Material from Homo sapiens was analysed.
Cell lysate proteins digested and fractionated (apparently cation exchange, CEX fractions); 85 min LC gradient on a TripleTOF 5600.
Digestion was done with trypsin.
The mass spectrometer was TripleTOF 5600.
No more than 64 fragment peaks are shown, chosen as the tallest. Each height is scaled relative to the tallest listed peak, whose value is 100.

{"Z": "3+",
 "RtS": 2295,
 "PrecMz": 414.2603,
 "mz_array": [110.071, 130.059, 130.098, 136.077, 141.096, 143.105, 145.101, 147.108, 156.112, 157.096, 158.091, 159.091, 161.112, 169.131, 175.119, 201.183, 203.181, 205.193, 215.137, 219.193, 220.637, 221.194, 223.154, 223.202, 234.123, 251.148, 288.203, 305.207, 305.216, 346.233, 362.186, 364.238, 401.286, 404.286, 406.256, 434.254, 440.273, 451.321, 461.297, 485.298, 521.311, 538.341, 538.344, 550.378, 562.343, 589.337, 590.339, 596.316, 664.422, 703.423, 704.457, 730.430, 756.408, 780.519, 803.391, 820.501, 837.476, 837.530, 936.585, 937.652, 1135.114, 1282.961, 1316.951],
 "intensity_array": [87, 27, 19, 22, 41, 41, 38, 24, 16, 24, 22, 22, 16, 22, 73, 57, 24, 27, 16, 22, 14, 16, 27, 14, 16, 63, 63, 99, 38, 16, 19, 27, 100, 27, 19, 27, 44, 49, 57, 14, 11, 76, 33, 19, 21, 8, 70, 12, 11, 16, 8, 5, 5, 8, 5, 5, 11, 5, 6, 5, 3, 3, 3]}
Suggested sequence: (itraq8)-VGEIHLLR
Confidence: firm, 99%
Molecular formula: C49[13C]7H97N16[15N]O14; Precursor mass error: -1.2 ppm; Share of listed intensity explained: 33%; Cleavages seen: 7 of 7; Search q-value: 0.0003; Protein: Signal transducer and activator of transcription 6 (STAT6, P42226); Taxon: Homo sapiens; Measured neutral mass: 1239.759 Da; Order not fixed by the main ion series: none
Ion assignments: 110.071 [imm(H)], 158.091 [y1-NH3], 175.119 [y1], 288.203 [y2], 401.286 [y3], 404.286 [b1], 461.297 [b2], 521.311 [y4-NH3], 538.344 [y4], 562.343 [a3], 590.339 [b3], 703.423 [b4]